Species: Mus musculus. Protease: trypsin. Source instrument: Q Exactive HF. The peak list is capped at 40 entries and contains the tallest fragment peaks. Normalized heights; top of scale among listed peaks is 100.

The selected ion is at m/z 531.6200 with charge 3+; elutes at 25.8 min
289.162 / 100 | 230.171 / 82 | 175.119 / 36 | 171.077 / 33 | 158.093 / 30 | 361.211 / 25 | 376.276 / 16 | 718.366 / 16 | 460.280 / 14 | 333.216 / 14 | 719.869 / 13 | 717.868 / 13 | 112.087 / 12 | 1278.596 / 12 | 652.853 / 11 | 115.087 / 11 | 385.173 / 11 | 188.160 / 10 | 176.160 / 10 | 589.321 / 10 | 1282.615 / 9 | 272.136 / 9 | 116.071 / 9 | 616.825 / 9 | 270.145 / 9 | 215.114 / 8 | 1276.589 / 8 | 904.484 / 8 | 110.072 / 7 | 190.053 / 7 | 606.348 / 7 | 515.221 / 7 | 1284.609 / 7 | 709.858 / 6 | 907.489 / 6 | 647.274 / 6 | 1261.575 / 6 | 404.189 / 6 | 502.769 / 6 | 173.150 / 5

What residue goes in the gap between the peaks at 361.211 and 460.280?
The distance between the peaks is 99.069, which fits the residue mass of valine (V), 99.068.

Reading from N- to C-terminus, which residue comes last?
The residue is arginine (R).

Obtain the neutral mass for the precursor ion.
With 1.00728 as the proton mass, (m/z − 1.00728) × 3 = 1591.838 Da.

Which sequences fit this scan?
#1 [TMT6plex]-MVEK[TMT6plex]DQDGGR (0.90)

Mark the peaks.
175.119 (y1), 289.162 (y3), 404.189 (y4), 647.274 (y6), 502.769 (y7^2), 616.825 (y9^2), 361.211 (b1), 460.280 (b2), 589.321 (b3), 652.853 (b7^2), 158.093 (y1-17), 215.114 (y2-17), 272.136 (y3-17), 515.221 (y5-17), 333.216 (a1), 112.087 (Imm-R-17), 230.171 (cleaved tag)